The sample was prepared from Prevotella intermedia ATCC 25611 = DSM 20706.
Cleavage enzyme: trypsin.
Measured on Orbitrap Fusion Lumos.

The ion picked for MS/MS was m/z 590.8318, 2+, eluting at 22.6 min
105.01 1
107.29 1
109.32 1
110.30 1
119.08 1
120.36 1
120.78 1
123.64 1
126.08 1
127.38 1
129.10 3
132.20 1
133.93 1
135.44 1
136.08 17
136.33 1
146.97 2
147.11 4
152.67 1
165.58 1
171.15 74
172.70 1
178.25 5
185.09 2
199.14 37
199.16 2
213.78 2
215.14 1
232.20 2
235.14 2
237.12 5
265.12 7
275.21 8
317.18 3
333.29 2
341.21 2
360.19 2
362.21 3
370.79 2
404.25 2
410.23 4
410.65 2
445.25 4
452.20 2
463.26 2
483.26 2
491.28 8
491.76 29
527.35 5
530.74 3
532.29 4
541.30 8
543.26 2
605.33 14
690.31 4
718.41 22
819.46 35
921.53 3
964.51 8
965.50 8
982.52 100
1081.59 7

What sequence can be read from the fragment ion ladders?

The precursor's neutral mass is 1179.649 Da, given m/z 590.8318 and charge 2+.

The y series is read from the C-terminus and starts from water plus a proton (19.018):
y1 147.11: +128.09 = K
y2 275.21: +128.10 = K
y3 404.25: +129.04 = E
y4 491.28: +87.03 = S
y5 605.33: +114.05 = N
y6 718.41: +113.08 = L/I
y7 819.46: +101.05 = T
y8 982.52: +163.06 = Y
y9 1081.59: +99.07 = V
Whole peptide (MH+) minus the last y ion: 99.07 = V

Here is the b series, read from the N-terminus and starting from a proton (1.007):
b2 199.14: +198.13 = a mass that would fit V + V
b3 362.21: +163.07 = Y
b4 463.26: +101.05 = T

Calculated mass 1179.650 Da; matched peptide VVYTINSEKK. The masses do not tell L from I, so that choice is not read from the ladders.

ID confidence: 99%
Interpreted peaks:
m/z 129.10: y1-H2O
m/z 136.08: Y immonium
m/z 147.11: y1
m/z 171.15: a2
m/z 199.14: b2
m/z 215.14: TI internal
m/z 237.12: YT-CO internal
m/z 265.12: YT internal
m/z 275.21: y2
m/z 362.21: b3
m/z 404.25: y3
m/z 410.23: y7^2
m/z 445.25: b4-H2O
m/z 463.26: b4
m/z 491.28: y4
m/z 491.76: y8^2
m/z 532.29: y9-H2O^2
m/z 541.30: y9^2
m/z 605.33: y5
m/z 718.41: y6
m/z 819.46: y7
m/z 964.51: y8-H2O
m/z 965.50: y8-H2O+i
m/z 982.52: y8
m/z 1081.59: y9